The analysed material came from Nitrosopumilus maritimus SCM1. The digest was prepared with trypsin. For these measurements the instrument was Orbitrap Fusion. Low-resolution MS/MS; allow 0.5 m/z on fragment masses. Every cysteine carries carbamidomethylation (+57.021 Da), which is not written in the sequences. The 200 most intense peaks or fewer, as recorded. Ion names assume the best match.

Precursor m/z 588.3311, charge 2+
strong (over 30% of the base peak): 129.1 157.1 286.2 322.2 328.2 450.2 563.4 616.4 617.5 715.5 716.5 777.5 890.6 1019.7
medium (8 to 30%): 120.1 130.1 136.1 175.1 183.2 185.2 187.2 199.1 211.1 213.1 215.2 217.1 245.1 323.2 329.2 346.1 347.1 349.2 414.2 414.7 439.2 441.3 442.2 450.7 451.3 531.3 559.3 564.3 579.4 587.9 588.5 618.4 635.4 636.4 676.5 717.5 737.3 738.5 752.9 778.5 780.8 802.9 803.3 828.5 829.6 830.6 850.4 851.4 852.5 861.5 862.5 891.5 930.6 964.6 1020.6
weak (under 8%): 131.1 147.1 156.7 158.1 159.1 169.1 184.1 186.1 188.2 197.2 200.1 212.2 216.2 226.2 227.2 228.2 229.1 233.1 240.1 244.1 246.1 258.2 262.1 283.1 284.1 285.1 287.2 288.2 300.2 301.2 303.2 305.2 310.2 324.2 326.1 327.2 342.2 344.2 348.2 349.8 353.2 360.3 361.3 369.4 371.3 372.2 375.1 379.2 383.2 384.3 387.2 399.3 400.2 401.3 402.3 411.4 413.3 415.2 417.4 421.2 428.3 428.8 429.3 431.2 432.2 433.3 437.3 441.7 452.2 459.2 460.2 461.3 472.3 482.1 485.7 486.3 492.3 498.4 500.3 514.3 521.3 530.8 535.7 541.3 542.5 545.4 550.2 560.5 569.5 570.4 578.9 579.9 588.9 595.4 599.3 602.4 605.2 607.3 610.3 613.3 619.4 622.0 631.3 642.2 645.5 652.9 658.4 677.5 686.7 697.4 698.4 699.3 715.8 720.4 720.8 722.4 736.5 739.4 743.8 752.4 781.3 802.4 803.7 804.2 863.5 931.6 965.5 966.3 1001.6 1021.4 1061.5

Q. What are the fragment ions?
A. 147.1 is y1 +K | 262.1 is y2 +D | 349.2 is y3 +S | 450.2 is y4 +T | 563.4 is y5 +L | 676.5 is y6 +I | 777.5 is y7 +T | 890.6 is y8 +I | 1019.7 is y9 +E | 157.1 is b2 +GV | 286.2 is b3 +E | 399.3 is b4 +I | 500.3 is b5 +T | 613.3 is b6 +I | 545.4 is y5-H2O | 595.4 is b6-H2O | 258.2 is a3 | 371.3 is a4 | 129.1 is a2 or y1-H2O | 579.4 is precursor-H2O(2+) | 564.3 is y5+i | 677.5 is y6+i | 778.5 is y7+i | 891.5 is y8+i | 1020.6 is y9+i

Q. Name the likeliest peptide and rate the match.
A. GVEITILTSDK
Conf.: 0.99

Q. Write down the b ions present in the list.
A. b2, b3, b4, b5 and b6.

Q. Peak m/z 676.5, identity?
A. The ion observed at m/z 676.5 is y6. It represents the last 6 residues (ILTSDK), charge 1+.

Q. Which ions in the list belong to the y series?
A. y1, y2, y3, y4, y5, y6, y7, y8 and y9.